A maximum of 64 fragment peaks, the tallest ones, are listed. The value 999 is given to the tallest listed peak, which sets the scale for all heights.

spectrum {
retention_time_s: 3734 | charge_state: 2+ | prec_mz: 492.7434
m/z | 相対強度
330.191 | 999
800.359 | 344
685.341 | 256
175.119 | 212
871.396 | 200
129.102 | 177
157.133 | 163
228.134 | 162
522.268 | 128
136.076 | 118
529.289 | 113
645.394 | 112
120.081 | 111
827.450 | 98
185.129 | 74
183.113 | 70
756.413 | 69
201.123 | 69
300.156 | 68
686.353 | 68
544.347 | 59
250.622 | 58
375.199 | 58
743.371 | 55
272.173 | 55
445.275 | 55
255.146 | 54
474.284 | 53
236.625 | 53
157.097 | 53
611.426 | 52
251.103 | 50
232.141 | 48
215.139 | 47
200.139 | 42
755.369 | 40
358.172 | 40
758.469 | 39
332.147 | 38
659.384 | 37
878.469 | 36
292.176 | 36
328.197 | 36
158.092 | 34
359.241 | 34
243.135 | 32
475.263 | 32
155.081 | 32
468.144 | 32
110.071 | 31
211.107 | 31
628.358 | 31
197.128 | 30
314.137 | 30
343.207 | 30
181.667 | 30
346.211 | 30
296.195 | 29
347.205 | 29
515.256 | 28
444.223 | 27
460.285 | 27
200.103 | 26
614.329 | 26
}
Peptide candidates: {"LADYFAER": "99%"}
Elemental formula: C45H65N11O14 | Monoisotopic mass: 983.4712 Da | Precursor error: +1.0 ppm | Organism: Mycobacterium tuberculosis | Observed mass: 983.472 Da
Explained peaks:
ion	m/z
y6	800.36
y1	175.12
y7	871.40
a2	157.13
y4	522.27
imm Y	136.08
imm F	120.08
b2	185.13
b3	300.16
y3	375.20
y3-NH3	358.17
y1-NH3	158.09
Looks chimeric with: GVAAGVWAPR, charge 2, m/z 492.27; its peaks: b2 157.10, b3 228.13, y2 272.17, y3 343.21, y4 529.29, y5 628.36, y7 756.41, y8 827.45

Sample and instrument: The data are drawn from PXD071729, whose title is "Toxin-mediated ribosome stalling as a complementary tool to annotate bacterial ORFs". The biological source of the sample is Mycobacterium tuberculosis H37Rv. Proteins were subjected to digestion with trypsin. The mass spectrometer was Orbitrap Eclipse.